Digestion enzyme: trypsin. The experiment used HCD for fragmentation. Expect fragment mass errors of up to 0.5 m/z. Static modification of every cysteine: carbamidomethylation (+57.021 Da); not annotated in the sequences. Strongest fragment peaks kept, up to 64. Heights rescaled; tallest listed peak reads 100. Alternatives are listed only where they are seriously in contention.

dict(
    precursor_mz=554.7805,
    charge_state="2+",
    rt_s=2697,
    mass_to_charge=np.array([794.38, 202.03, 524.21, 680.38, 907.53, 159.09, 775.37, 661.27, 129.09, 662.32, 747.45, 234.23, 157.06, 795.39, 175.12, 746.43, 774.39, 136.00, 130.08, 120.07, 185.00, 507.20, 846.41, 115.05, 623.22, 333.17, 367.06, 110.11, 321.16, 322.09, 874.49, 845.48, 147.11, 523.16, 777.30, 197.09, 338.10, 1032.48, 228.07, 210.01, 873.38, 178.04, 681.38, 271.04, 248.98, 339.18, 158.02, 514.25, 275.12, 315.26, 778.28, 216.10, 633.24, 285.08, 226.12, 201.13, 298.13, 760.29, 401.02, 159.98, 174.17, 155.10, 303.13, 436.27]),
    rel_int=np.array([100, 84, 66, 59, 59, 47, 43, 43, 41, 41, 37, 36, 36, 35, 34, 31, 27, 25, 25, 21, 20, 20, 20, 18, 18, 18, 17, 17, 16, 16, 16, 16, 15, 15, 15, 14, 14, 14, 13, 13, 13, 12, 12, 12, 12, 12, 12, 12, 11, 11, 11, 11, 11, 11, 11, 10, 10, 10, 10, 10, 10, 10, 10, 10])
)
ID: SNLNGVWYR, probability 99%
Modified residues: none
Chemical formula: C50H73N15O14
Error: +0.3 ppm
Matched intensity: 45%
Bond coverage: 7 of 8
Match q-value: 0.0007
Observed mass: 1107.546 Da
Specificity: one end was not made by the enzyme
Annotated peaks: y6 794.38; b2 202.03; y3 524.21; y5 680.38; y7 907.53; immonium W 159.09; y1-H2O 157.06; y6 isotope 795.39; y1 175.12; immonium Y 136.00; b2-NH3 185.00; y3-NH3 507.20; y4 623.22; y2-NH3 321.16; y2 338.10; y5 isotope 681.38; b3 315.26; b3-NH3 298.13